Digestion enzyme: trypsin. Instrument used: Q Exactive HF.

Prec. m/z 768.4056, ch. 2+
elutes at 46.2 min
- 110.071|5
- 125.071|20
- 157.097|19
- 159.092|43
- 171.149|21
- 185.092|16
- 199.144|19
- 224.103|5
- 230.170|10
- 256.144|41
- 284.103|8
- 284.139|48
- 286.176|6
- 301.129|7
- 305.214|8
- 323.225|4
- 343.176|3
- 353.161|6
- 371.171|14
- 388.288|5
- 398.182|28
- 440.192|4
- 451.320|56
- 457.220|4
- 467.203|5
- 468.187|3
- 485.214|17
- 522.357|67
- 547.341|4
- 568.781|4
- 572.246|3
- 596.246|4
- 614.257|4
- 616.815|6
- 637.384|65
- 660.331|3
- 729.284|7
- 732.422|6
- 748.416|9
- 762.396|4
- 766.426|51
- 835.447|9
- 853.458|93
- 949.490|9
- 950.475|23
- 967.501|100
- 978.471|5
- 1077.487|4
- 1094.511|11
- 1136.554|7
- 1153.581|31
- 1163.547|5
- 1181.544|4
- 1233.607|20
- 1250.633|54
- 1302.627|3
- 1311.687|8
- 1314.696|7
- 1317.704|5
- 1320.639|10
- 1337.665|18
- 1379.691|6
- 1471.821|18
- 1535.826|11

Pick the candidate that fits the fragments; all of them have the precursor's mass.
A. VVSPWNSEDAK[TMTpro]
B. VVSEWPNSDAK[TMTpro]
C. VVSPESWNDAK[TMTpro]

Option A. Matched ions (b and y): 11 for A, 7 for B and 8 for C.

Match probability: 0.99
Fragment annotation:
157.097: internal-SP-CO
159.092: imm. W
171.149: a2+
185.092: internal-SP
199.144: b2+
256.144: internal-PW-CO
284.139: internal-PW
286.176: b3+
301.129: internal-WN
305.214: cleaved tag
353.161: internal-SPW-H2O
371.171: internal-SPW
398.182: internal-PWN
451.320: y1+
485.214: internal-SPWN
522.357: y2+
568.781: y7-NH3++
614.257: internal-PWNSE
616.815: y8-H2O++
637.384: y3+
660.331: y9-H2O++
729.284: internal-PWNSED
748.416: y4-H2O+
766.426: y4+
835.447: y5-H2O+
853.458: y5+
949.490: y6-H2O+
950.475: y6-NH3+
967.501: y6+
1136.554: y7-NH3+
1153.581: y7+
1233.607: y8-NH3+
1250.633: y8+
1320.639: y9-NH3+
1337.665: y9+